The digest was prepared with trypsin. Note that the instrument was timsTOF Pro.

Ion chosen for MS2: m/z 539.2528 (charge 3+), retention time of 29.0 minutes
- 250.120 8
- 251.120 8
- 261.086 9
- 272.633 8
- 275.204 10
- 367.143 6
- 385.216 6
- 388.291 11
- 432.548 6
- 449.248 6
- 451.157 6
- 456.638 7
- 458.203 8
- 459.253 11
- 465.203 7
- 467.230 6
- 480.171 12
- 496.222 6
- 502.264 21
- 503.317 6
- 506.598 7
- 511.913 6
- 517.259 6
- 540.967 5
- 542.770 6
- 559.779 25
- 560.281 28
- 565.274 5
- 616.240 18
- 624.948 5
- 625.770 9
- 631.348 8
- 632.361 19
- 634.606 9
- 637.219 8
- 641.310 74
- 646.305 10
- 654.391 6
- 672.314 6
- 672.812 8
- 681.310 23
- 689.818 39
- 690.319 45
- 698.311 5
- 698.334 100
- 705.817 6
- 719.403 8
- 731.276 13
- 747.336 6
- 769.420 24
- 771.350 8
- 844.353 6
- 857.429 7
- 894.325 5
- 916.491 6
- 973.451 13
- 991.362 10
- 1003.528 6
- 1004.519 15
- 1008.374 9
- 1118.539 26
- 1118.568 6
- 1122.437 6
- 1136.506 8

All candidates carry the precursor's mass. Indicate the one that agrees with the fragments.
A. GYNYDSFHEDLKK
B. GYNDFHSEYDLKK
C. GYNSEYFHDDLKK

Best fit: A

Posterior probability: 99%
Fragment matches:
ion	m/z
y2	275.204
y6²⁺	385.216
y3	388.291
int NYDS	480.171
y8²⁺	502.264
y4	503.317
y9²⁺	559.779
y9²⁺ 13C	560.281
y5	632.361
y10²⁺	641.310
y11-NH3²⁺	689.818
y11-NH3²⁺ 13C	690.319
y11²⁺	698.334
y6	769.420
y12-NH3²⁺	771.350
y7	916.491
y8	1003.528
y9	1118.539